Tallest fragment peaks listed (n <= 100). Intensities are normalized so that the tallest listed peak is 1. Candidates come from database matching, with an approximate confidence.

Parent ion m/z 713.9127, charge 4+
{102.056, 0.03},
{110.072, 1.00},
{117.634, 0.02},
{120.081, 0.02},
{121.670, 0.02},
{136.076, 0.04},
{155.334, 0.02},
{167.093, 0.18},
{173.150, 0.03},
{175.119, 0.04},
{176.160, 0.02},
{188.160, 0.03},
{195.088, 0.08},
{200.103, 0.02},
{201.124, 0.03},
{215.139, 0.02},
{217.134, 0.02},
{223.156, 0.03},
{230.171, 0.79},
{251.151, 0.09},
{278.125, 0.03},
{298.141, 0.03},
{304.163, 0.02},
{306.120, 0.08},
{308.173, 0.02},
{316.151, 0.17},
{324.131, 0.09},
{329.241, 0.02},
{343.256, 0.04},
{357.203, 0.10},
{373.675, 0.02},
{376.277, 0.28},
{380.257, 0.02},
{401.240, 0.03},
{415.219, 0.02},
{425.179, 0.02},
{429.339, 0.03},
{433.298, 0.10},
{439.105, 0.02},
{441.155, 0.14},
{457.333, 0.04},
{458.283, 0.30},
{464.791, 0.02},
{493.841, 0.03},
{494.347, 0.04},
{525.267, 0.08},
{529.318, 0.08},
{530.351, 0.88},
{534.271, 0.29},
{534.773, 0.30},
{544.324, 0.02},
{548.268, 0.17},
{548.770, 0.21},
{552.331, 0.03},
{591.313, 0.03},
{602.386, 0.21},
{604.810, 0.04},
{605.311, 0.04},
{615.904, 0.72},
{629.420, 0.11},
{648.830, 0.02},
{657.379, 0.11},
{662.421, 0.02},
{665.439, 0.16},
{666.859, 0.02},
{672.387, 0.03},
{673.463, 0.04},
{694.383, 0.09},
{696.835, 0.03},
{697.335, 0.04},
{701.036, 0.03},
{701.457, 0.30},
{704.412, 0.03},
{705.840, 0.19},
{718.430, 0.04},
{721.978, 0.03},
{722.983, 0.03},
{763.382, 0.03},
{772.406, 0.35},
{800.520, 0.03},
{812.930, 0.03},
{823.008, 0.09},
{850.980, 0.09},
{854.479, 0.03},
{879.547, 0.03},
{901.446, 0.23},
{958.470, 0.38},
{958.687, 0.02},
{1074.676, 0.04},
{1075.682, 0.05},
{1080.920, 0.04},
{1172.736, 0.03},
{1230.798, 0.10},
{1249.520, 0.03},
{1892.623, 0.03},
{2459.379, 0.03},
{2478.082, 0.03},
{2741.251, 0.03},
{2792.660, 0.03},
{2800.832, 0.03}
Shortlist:
1. (tmt)-K(succ)AQDEGHLSDIVPFK(tmt)VPGK(tmt)	strong
Modifications: a TMT 6/10/11-plex tag on the N-terminus, succinylation on K1, a TMT 6/10/11-plex tag on K15 and a TMT 6/10/11-plex tag on K19
Molecular formula: C121[13C]12H213N28[15N]3O37
Intensity explained: 76%
Cleavages seen: 16 of 18
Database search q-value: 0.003
Residues whose order the peaks leave open: S9-D10, P13-F14
Peak labels:
y1	376.277
y2	433.298
y3	530.351
y4	629.420
y5++	493.841
y7	1230.798
y7++	615.904
y8++	665.439
y9++	721.978
y11++	823.008
y12++	879.547
b1	458.283
b2	529.318
b3	657.379
b4	772.406
b5	901.446
b6	958.470
b7++	548.268
b8++	604.810
b10++	705.840
b10-H2O++	696.835
int GH-CO	167.093
int GH	195.088
int AQ	200.103
int LS	201.124
int HL-CO	223.156
int HL	251.151
int LSD-H2O	298.141
int EGH-H2O	306.120
int GHL	308.173
int LSD	316.151
int EGH	324.131
int SDIV	415.219
int K(tmt)V-CO	429.339
int K(tmt)V	457.333
int PFK(tmt)	602.386
int VPFK(tmt)	701.457
Imm-E	102.056
Imm-H	110.072
Imm-F	120.081
intact tag	230.171
b7++ iso1	548.770
b8++ iso1	605.311
b10-H2O++ iso1	697.335

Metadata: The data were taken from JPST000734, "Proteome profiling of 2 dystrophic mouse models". The sample material stems from Mus musculus. Experimental condition: strain: C57BL/6 background; material: tibialis anterior muscle; health: mixed: healthy and Duchenne muscular dystrophy models; time: 80 weeks of age; multiplexed genotypes: wild type, mdx, mdx52 (3 mice each); fraction: IEF fraction 69. The digest was prepared with trypsin. Spectra were recorded on Q Exactive using HCD fragmentation.